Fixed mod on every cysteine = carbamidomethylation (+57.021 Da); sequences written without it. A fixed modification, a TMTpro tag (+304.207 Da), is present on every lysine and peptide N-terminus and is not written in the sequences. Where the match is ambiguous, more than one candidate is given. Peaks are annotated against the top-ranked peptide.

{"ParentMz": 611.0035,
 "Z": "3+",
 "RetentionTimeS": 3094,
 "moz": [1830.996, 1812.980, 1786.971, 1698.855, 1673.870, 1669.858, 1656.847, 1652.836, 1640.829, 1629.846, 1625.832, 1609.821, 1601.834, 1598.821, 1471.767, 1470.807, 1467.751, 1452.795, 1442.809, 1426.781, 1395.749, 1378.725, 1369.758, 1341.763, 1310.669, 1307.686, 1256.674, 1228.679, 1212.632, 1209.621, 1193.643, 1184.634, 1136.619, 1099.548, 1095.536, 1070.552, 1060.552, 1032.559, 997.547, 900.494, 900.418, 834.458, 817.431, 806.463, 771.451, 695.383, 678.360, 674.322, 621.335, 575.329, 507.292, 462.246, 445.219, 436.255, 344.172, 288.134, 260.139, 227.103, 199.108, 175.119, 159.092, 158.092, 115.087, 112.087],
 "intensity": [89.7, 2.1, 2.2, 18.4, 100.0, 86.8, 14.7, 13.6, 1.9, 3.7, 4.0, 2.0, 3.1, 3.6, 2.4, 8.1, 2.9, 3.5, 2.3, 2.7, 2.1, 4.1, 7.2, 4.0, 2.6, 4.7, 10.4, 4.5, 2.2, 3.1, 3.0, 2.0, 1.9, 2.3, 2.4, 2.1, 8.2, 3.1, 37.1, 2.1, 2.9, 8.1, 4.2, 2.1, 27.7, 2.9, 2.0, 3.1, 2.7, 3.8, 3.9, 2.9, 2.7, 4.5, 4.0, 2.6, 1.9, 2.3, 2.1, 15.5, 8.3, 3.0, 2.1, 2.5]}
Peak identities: 175.119 y1 +R; 462.246 y3 +TW; 575.329 y4 +I; 771.451 y6 +PV; 900.494 y7 +E; 997.547 y8 +P; 1395.749 y12; 436.255 b1 +M; 507.292 b2 +A; 621.335 b3 +N; 678.360 b4 +G; 834.458 b5 +R; 1060.552 b7 +PE; 1256.674 b9 +PV; 1369.758 b10 +I; 1470.807 b11 +T; 158.092 y1-NH3; 344.172 y2-NH3; 445.219 y3-NH3; 1136.619 y9-NH3; 1193.643 y10-NH3; 1307.686 y11-NH3; 1378.725 y12-NH3; 817.431 b5-NH3; 1452.795 b11-H2O; 806.463 a5; 1032.559 a7; 1228.679 a9; 1341.763 a10; 1442.809 a11; 1830.996 p; 112.087 imm(R-NH3); 159.092 imm(W)
Call: MANGRPEPVITWR (0.99)
Formula: C75[13C]7H132N22[15N]2O21S | Calculated monoisotopic mass: 1829.9895 Da | Mass error: -0.5 ppm | Matched intensity: 49% | Bonds covered: 11 of 12 | Species: Rattus norvegicus | Order not shown by the fragments: P8-V9

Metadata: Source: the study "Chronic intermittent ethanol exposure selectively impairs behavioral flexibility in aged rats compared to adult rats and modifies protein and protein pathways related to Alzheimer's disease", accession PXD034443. Organism: Rattus norvegicus. Recorded for this sample: material: hippocampus; time: aged (70 weeks old at start); tmt mix: ethanol gavage and water gavage rats; fraction: 7. The digesting enzyme was trypsin. Mass spectrometer: Q Exactive HF.